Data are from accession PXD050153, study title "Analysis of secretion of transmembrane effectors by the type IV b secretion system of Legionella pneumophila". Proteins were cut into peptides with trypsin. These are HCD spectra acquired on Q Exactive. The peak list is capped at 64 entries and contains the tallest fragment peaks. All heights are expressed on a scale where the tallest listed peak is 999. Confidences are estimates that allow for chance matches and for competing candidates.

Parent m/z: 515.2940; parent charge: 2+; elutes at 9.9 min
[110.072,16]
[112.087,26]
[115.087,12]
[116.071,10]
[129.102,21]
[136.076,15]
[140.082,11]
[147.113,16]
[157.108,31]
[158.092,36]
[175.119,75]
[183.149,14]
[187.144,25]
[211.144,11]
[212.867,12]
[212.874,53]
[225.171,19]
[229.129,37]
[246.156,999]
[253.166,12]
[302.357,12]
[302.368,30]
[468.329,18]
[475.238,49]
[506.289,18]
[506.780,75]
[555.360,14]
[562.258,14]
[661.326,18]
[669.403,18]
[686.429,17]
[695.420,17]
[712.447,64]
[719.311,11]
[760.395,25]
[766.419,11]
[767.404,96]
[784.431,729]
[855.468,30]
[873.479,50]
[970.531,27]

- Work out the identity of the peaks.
  175.119 y1 +R | 246.156 y2 +A | 562.258 y6 | 661.326 y7 +V | 760.395 y8 +V | 873.479 y9 +L | 468.329 b4 | 555.360 b5 +S | 669.403 b7 +GG | 784.431 b8 +D | 855.468 b9 +A | 157.108 y1-H2O | 158.092 y1-NH3 | 229.129 y2-NH3 | 253.166 b2-NH3 | 766.419 b8-H2O | 767.404 b8-NH3 | 506.289 prec-H2O++ | 506.780 prec-NH3++ | 112.087 R-NH3 immonium

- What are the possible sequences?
  RLVVSGGDAR
How sure: firm
Other candidates: nothing close